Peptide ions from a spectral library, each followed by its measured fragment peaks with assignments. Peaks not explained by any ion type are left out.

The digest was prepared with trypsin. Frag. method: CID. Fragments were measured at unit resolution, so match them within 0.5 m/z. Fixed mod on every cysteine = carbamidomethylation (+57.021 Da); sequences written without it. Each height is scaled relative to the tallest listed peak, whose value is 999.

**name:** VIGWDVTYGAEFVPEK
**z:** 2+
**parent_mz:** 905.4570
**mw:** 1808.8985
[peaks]
354.9 (67) y3-H2O
373.0 (999) y3
374.0 (353) y3 iso1
456.0 (78) b4
472.1 (243) y4
619.2 (78) y5
620.1 (81) y11++
670.1 (133) b6
671.1 (71) b6 iso1
748.1 (133) y6
749.1 (69) y6 iso1
753.1 (72) b7-H2O
771.1 (191) b7
772.1 (64) b7 iso1
799.3 (100) y14++
819.2 (109) y7
855.7 (50) y15++
876.1 (456) y8
877.1 (291) y8 iso1
916.1 (86) b8-H2O
934.1 (132) b8
1039.1 (284) y9
1062.3 (89) b10
1140.2 (306) y10
1191.2 (69) b11
1192.2 (64) b11 iso1
1239.3 (149) y11
1240.2 (141) y11 iso1
1320.2 (48) b12-H2O
1338.2 (151) b12
1339.3 (132) b12 iso1
1354.3 (133) y12
1419.3 (131) b13-H2O
1437.3 (844) b13
1438.3 (779) b13 iso1
Est. probability: 99%

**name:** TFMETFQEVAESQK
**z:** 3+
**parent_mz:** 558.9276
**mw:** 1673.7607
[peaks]
249.1 (52) b2
362.0 (137) y3
443.2 (88) b7++
459.6 (191) y8++
474.1 (54) y4-NH3
491.0 (228) y4 or b4-H2O
507.6 (179) b8++
509.0 (100) b4
510.2 (45) b4 iso1
533.2 (83) y9++
553.0 (999) precursor-H2O+++
592.8 (320) b10++
610.1 (129) b5
661.1 (101) y6
662.0 (57) y6 iso1
713.7 (181) y12++
757.1 (62) b6
787.2 (67) y13++
790.2 (133) y7
Est. probability: 99%

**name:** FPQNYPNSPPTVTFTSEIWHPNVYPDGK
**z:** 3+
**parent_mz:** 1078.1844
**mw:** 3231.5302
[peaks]
1002.5 (363) b18-H2O++
1028.6 (109) b9-NH3
1029.4 (651) y27+++
1045.7 (451) b9
1142.6 (210) b10
1186.7 (86) y21++
1292.4 (999) y23++
1430.9 (127) y25++
Est. probability: 99%

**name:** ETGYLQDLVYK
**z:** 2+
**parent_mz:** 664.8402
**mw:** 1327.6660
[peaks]
292.1 (76) y2-H2O
310.1 (676) y2
409.1 (355) y3
410.1 (136) y3 iso1
433.0 (838) b4-H2O
434.0 (235) b4-H2O iso1
521.4 (168) y8++
549.8 (203) y9++
564.3 (207) b5
637.2 (872) y5
655.5 (720) precursor-H2O++
765.2 (999) y6
766.2 (603) y6 iso1
789.1 (124) b7-H2O
878.1 (978) y7
879.2 (432) y7 iso1
920.4 (84) b8
1019.2 (114) b9
1098.2 (162) y9
1099.3 (138) y9 iso1
Est. probability: 99%

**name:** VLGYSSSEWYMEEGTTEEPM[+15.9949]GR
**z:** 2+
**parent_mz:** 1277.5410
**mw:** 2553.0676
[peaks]
476.1 (826) y4
477.0 (142) y4 iso1
605.0 (577) y5
734.0 (160) y6
835.0 (441) y7
835.9 (159) y7 iso1
936.2 (302) y8
991.0 (143) b9-H2O
993.2 (732) y9
994.0 (431) y9 iso1
1009.1 (158) b9
1104.1 (136) y10-H2O
1122.1 (477) y10
1123.2 (348) y10 iso1
1142.7 (161) y19++
1154.2 (154) b10-H2O
1171.2 (190) y20++
1172.4 (703) b10
1173.3 (353) b10 iso1
1233.3 (179) y11-H2O
1251.1 (999) y11
1252.0 (734) y11 iso1
1303.1 (136) b11
1432.2 (157) b12
1433.3 (135) b12 iso1
1545.2 (457) y13
1546.1 (355) y13 iso1
1701.6 (150) b15-H2O
1731.2 (358) y14
1732.2 (316) y14 iso1
Est. probability: 99%